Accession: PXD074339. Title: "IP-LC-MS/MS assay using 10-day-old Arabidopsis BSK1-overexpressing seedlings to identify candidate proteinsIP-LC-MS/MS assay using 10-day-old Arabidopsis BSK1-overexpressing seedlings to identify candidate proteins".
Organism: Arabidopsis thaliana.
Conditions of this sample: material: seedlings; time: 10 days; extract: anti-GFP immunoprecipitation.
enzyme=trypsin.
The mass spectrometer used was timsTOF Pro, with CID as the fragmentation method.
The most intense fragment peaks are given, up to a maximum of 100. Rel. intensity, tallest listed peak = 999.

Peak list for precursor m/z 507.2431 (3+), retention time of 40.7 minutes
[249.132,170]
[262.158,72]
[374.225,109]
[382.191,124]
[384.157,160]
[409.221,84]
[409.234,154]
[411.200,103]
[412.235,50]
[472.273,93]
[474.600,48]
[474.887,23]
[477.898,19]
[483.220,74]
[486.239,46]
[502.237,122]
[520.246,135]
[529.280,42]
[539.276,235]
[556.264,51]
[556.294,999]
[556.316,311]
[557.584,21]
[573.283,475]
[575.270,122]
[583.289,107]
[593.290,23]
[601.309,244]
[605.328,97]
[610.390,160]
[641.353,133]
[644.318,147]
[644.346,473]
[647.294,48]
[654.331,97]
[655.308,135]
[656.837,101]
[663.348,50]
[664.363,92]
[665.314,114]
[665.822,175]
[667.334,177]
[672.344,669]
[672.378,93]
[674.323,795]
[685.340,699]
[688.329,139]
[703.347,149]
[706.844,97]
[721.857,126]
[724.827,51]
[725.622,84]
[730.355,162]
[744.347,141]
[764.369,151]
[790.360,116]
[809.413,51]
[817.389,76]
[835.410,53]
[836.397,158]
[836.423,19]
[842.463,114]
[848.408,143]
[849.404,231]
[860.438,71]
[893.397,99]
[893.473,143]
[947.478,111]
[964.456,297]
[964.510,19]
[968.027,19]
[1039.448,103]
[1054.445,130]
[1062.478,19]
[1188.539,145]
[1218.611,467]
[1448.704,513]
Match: ATERDVYEFFSR
Est. probability: 99%
Modified residues: none | Precursor error: -1.9 ppm | Explained intensity: 52% | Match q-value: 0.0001 | Precursor neutral mass: 1518.707 Da | Residues whose order the peaks leave open: R4-D5, S11-R12
Peak labels:
* 556.29 = y4
* 674.32 = y10(2+)
* 685.34 = y5
* 672.34 = b6
* 1448.70 = y11
* 644.35 = a6
* 1218.61 = y9
* 964.46 = b8
* 539.28 = y4-NH3
* 667.33 = y5-H2O
* 665.82 = y10-NH3(2+)
* 848.41 = y6
* 655.31 = b6-NH3
* 502.24 = int. TERD
* 665.31 = y10-H2O(2+)
* 947.48 = y7
* 654.33 = b6-H2O
* 409.22 = y3
* 817.39 = b7-H2O
* 262.16 = y2
* 835.41 = b7
* 556.26 = b9(2+)